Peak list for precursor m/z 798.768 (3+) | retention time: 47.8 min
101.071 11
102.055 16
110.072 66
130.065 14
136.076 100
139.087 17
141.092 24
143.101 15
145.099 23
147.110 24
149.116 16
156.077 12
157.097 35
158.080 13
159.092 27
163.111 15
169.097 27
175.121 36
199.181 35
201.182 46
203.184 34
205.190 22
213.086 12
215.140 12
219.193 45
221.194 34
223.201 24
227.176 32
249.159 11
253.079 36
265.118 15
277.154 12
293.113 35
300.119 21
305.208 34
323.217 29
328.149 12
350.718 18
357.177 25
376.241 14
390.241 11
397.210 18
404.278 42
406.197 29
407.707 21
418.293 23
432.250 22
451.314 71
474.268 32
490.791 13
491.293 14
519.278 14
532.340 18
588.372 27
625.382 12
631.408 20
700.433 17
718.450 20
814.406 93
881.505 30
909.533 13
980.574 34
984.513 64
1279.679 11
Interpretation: [iTRAQ8plex]-VQVSYVSETIGLPQDAVER
How sure: almost certain, 99%
Could also be: none close
Mods: an iTRAQ 8-plex tag on the N-terminus
Calculated mass: 2393.2745 Da
Backbone bonds with an ion: 9 of 18
Organism: Penaeus vannamei
Neutral mass: 2393.282 Da
Order not fixed by the main ion series: S4-Y5, S7-I10, G11-L12, P13-D15, A16-E18
Identified fragments:
* 101.071 = immonium Q
* 102.055 = immonium E
* 136.076 = immonium Y
* 175.121 = y1
* 404.278 = b1
* 407.707 = y7 2+
* 474.268 = y4
* 532.340 = b2
* 631.408 = b3
* 700.433 = b4-H2O
* 814.406 = y7
* 881.505 = b5
* 980.574 = b6
* 984.513 = y9
* 1279.679 = b9-H2O

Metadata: The analysed material came from Penaeus vannamei. Recorded for this sample: material: hepatopancreas; treatment: white spot syndrome virus infection; time: 12 h post infection. Proteolysis: trypsin. Which instrument? Q Exactive HF.